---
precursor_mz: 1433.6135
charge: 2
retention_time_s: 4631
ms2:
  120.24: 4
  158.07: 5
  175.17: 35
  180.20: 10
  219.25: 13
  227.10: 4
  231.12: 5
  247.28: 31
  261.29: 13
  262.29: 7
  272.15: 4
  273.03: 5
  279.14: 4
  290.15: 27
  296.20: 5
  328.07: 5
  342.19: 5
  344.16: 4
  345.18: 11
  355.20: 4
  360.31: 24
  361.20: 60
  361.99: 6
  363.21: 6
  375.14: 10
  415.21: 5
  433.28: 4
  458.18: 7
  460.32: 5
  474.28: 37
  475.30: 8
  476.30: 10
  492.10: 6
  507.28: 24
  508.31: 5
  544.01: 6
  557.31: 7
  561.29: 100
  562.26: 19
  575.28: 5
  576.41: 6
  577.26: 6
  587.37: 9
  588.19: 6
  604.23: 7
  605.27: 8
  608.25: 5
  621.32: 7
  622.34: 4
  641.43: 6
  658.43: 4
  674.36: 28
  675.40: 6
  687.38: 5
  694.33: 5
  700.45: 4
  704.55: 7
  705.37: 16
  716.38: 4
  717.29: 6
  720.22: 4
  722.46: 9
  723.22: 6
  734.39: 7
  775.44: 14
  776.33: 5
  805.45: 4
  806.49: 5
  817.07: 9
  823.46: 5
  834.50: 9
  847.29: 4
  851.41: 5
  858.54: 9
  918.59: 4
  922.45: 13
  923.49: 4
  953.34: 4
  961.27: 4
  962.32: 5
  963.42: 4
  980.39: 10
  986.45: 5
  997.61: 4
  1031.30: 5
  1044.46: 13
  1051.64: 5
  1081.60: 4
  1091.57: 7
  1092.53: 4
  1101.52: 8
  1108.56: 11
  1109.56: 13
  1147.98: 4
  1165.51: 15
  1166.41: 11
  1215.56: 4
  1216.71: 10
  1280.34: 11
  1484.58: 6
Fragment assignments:
y(1) +R: 175.17
y(2) +D: 290.15
y(3) +A: 361.20
y(4) +L: 474.28
y(5) +S: 561.29
y(6) +L: 674.36
y(7) +T: 775.44
y(8) +M[Oxidation]: 922.45
y(9) +E: 1051.64
y(11) +GG: 1165.51
b(2) +FV: 247.28
b(3) +L: 360.31
b(4) +M[Oxidation]: 507.28
b(5) +N: 621.32
b(6) +T: 722.46
b(7) +E: 851.41
b(8) +E: 980.39
y(1)-NH3: 158.07
y(2)-H2O: 272.15
y(3)-NH3: 344.16
b(3)-H2O: 342.19
b(5)-NH3: 604.23
b(6)-NH3: 705.37
b(7)-NH3: 834.50
a(2): 219.25
a(6): 694.33
a(7): 823.46
y(10) or b(9): 1108.56
y(4) M+1: 475.30
b(4) M+1: 508.31
y(5) M+1: 562.26
y(6) M+1: 675.40
y(7) M+1: 776.33
y(8) M+1: 923.49
y(11) M+1: 1166.41
Potential peptides:
#1 FVLM[Oxidation]NTEEQDC[Carbamidomethyl]GFNGGEM[Oxidation]TLSLADR | 0.99
Mods: oxidation on M4, carbamidomethylation on C11 and oxidation on M18 | Elemental formula: C118H184N32O45S3 | Calculated mass: 2865.2255 Da | Mass error: -4.6 ppm | Share of listed intensity explained: 59% | Bonds covered: 17 of 24

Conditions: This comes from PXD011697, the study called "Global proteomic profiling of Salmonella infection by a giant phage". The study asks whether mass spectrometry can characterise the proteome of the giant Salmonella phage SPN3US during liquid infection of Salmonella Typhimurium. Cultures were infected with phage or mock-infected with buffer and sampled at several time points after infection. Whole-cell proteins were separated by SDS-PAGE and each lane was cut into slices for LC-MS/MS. The sample: organism: Salmonella enterica serovar Typhimurium; material: cells; medium: M9CA medium with glucose. The protein sample was treated with trypsin for digestion. Note that the instrument was Orbitrap Fusion Lumos. Fragments were measured at unit resolution, so match them within 0.5 m/z.